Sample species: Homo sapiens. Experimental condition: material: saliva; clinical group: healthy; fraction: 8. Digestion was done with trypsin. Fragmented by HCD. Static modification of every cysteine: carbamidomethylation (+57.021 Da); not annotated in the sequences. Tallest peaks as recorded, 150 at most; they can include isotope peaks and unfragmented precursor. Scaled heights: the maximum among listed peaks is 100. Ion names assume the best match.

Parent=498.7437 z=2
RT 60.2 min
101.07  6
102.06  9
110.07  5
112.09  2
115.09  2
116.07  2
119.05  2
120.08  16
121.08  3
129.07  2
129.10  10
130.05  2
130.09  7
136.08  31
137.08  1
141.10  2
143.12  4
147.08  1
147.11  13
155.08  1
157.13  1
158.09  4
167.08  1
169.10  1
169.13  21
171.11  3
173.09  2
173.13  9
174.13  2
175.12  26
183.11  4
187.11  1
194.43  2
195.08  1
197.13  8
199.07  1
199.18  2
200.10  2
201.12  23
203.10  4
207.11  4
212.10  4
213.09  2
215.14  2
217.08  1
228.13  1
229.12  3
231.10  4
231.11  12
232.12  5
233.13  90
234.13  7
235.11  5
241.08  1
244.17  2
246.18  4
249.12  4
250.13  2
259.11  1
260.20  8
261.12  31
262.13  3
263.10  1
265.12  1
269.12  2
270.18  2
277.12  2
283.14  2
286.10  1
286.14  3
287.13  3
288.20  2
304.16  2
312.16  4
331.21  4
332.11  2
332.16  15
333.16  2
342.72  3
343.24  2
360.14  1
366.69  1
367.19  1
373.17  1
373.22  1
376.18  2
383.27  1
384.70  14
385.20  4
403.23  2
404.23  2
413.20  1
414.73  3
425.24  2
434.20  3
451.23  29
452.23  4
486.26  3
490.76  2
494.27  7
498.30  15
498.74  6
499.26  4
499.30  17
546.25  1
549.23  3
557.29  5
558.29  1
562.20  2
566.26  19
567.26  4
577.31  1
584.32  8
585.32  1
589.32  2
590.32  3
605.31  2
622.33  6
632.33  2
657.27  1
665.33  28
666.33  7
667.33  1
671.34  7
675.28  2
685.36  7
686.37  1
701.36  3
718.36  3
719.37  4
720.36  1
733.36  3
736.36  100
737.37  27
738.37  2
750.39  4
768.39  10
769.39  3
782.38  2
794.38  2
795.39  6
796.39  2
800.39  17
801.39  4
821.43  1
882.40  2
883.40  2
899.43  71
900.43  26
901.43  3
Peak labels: 112.09: immonium R-NH3 | 120.08: immonium F | 121.08: immonium F iso1 | 136.08: immonium Y | 137.08: immonium Y iso1 | 143.12: int(AV-CO) | 158.09: y1-NH3 | 171.11: int(AV) | 175.12: y1 | 207.11: int(YA-CO) | 233.13: a2 | 234.13: a2 iso1 | 235.11: int(YA) | 249.12: int(FQ[Deamidated]-CO) | 250.13: int(FQ[Deamidated]-CO) iso1 | 261.12: b2 | 262.13: b2 iso1 | 263.10: int(DF) | 277.12: int(FQ[Deamidated]) | 286.14: int(AVD) | 287.13: y2-NH3 | 304.16: y2 | 332.16: b3 | 333.16: b3 iso1 | 434.20: y3-NH3 | 451.23: y3 | 452.23: y3 iso1 | 498.74: precursor²⁺ | 546.25: b5 | 549.23: y4-NH3 | 566.26: y4 | 567.26: y4 iso1 | 665.33: y5 | 666.33: y5 iso1 | 667.33: y5 iso2 | 736.36: y6 | 737.37: y6 iso1 | 738.37: y6 iso2 | 882.40: y7-NH3 | 883.40: y7-NH3 iso1 | 899.43: y7 | 900.43: y7 iso1 | 901.43: y7 iso2
Call: PYAVDFQ[Deamidated]R
Posterior probability: 99%
Mods: deamidation on Q7
Monoisotopic mass: 995.4712 Da
Species: Homo sapiens
Precursor neutral mass: 995.473 Da